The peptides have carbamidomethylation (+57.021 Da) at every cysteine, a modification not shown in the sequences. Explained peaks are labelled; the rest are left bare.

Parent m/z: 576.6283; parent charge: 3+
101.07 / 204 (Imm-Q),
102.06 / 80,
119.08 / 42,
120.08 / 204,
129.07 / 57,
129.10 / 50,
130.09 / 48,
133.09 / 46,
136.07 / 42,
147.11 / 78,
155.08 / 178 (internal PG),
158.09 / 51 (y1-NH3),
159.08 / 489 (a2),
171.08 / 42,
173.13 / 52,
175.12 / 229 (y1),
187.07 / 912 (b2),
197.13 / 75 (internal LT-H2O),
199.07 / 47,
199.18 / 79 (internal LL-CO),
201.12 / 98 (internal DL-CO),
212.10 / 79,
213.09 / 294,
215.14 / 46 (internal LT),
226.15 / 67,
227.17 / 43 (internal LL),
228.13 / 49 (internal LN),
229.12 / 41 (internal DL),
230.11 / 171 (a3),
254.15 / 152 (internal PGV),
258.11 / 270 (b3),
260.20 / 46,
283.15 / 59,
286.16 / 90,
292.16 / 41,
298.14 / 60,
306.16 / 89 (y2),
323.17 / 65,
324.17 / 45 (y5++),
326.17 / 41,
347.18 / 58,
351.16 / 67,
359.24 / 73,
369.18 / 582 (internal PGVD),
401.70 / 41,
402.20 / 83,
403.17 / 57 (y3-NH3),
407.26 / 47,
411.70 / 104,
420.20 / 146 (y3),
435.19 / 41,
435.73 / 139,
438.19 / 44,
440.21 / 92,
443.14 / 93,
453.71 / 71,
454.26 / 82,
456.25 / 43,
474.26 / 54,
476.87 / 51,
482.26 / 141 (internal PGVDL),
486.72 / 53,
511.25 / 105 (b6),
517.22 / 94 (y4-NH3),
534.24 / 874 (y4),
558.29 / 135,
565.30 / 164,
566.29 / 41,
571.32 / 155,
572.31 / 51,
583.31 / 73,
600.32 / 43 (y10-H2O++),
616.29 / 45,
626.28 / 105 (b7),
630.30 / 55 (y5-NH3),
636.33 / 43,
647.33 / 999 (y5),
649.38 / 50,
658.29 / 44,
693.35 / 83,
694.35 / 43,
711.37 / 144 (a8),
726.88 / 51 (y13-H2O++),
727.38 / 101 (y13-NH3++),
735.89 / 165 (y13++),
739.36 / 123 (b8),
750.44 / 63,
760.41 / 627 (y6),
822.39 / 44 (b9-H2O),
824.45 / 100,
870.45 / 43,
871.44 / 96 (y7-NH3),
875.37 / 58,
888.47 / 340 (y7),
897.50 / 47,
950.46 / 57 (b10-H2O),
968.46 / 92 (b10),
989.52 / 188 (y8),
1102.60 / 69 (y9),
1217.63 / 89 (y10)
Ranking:
  N[Deamidated]AAPGVDLTQLLNNMR (99%)
Formula: C72H122N22O25S
Intensity explained: 68%
Backbone bonds with an ion: 12 of 15
Source protein: Keratin, type I cytoskeletal 10 (KRT10, P13645)
Location: 307-322

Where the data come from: The sample was taken from Homo sapiens. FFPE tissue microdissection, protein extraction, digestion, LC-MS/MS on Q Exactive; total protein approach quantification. The data were collected using HCD fragmentation.